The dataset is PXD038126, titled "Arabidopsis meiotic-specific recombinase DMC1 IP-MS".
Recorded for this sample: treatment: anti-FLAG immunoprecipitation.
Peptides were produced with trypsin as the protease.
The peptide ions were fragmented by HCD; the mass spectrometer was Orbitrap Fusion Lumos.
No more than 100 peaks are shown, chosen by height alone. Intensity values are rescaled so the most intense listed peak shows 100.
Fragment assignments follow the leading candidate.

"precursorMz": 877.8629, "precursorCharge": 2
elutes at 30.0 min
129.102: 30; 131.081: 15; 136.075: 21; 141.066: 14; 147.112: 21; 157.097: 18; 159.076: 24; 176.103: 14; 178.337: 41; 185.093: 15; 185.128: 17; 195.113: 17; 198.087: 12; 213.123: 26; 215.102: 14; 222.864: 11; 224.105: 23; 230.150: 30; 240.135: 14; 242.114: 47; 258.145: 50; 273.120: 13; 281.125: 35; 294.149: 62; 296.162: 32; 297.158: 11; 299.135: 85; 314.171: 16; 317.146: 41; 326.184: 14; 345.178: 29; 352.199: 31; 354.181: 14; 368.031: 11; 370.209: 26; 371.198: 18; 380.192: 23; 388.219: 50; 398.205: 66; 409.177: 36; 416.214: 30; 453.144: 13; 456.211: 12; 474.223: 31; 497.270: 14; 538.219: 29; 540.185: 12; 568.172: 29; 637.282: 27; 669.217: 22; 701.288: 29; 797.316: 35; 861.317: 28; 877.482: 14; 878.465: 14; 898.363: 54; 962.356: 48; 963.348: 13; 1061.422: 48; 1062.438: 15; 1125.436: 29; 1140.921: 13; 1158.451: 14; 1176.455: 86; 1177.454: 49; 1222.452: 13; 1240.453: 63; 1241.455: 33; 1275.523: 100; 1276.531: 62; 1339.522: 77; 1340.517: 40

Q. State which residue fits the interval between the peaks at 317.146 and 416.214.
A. The residue matching the gap of 99.068 is valine (V), residue mass 99.068.

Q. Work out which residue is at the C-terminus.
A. It is lysine (K).

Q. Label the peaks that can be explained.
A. {"129.10": "y1-H2O", "131.08": "a2", "136.08": "imm(Y)", "141.07": "b2-H2O", "147.11": "y1", "157.10": "int GV", "159.08": "b2", "215.10": "int VD", "230.15": "y2-CH4SO", "240.14": "int TGV-H2O", "242.11": "b3-H2O", "258.15": "int TGV", "294.15": "y2", "299.14": "b4-H2O", "314.17": "int VVD", "317.15": "b4", "345.18": "y3-CH4SO", "388.22": "a5", "398.21": "b5-H2O", "409.18": "y3", "416.21": "b5", "453.14": "int C[+57.0215]YE", "474.22": "y4-CH4SO", "497.27": "b6-H2O", "538.22": "y4", "568.17": "int C[+57.0215]YED", "637.28": "y5-CH4SO", "701.29": "y5", "797.32": "y6-CH4SO", "861.32": "y6", "898.36": "y7-CH4SO", "962.36": "y7", "1061.42": "y8-CH4SO", "1125.44": "y8", "1176.46": "y9-CH4SO", "1177.45": "y9-CH4SO+i", "1222.45": "y9-H2O", "1240.45": "y9", "1241.46": "y9+i", "1275.52": "y10-CH4SO", "1276.53": "y10-CH4SO+i", "1339.52": "y10", "1340.52": "y10+i"}

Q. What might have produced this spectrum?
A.
1. GTTGVVDYTC[+57.0215]YEDM[+15.9949]K	confident, 99%

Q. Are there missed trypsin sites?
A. There are none.